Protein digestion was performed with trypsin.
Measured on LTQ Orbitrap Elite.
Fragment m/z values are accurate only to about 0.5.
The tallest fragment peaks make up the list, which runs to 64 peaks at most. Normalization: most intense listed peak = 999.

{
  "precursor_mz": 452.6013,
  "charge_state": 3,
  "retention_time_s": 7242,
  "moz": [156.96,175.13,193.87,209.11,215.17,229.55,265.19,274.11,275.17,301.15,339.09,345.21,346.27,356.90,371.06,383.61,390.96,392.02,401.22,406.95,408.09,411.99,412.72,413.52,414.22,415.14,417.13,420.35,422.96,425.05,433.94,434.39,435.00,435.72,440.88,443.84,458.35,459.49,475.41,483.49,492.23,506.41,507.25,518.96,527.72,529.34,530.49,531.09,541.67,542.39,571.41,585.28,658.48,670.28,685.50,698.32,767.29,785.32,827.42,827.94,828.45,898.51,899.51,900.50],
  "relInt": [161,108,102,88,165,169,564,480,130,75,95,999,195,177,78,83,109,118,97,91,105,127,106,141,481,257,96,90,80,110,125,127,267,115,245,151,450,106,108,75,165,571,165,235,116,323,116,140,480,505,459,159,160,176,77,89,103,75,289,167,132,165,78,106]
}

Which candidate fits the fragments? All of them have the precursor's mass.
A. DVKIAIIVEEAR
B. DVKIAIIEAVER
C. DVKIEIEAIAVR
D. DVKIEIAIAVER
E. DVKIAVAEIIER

Chosen: C (DVKIEIEAIAVR).

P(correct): 95%
Matched peaks: 175.13 (y1 +R); 274.11 (y2 +V); 345.21 (y3 +A); 458.35 (y4 +I); 529.34 (y5 +A); 265.19 (y5 2+); 658.48 (y6 +E); 900.50 (y8 +EI); 571.41 (y10 2+ +KI); 215.17 (b2 +DV); 585.28 (b5 +KIE); 698.32 (b6 +I); 827.42 (b7 +E); 414.22 (b7 2+); 898.51 (b8 +A); 506.41 (b9 2+ +I); 541.67 (b10 2+ +A); 440.88 (b8-H2O 2+); 459.49 (y4 M+1); 530.49 (y5 M+1); 899.51 (b8 M+1)